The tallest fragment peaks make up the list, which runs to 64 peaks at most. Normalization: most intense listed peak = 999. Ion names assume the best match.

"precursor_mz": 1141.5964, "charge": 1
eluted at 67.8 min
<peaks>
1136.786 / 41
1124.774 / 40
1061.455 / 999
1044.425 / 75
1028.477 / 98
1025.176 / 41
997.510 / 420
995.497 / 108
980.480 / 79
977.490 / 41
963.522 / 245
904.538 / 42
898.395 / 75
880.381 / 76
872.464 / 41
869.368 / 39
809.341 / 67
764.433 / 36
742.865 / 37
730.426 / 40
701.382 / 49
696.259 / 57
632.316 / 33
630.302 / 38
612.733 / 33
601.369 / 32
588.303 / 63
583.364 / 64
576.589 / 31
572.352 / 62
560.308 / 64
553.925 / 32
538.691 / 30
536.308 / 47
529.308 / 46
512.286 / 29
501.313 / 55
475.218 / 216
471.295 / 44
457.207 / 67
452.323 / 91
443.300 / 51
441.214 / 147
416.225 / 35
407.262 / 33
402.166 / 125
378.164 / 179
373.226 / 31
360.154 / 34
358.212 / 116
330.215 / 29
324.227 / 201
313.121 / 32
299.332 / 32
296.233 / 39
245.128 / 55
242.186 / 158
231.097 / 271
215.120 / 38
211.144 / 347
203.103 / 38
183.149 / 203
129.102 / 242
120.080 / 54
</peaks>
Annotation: {"b(2)": 231.097, "b(4)": 475.218, "b(3)": 378.164, "y(3)": 441.214, "b(4)-H2O": 457.207, "a(5)": 560.308, "b(5)": 588.303, "imm(F)": 120.080, "b(6)": 701.382, "a(2)": 203.103, "y(6)": 764.433, "y(2)": 313.121}
Plausible peptides: {"TEFPIIKMY": "99%"}
Elemental formula: C55H84N10O14S; Theoretical neutral mass: 1140.5889 Da; Matched intensity: 19%; Backbone bonds with an ion: 6 of 8; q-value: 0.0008; Protein: Thioredoxin domain-containing protein 16 (TXNDC16, Q9P2K2); Residues: 462-470; Organism: Homo sapiens; Measured neutral mass: 1140.589 Da; Residues whose order the peaks leave open: T1-E2, M8-Y9

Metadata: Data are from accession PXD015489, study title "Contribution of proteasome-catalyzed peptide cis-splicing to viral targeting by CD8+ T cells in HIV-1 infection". Taxonomy: Homo sapiens. Experimental condition: strain: C8166; material: T cell line cells; treatment: uninfected; extract: HLA class I-bound peptides (W6/32 immunoprecipitation). Was there a digestion step? No, the peptides were measured without protease treatment. Data were collected on Orbitrap Fusion Lumos.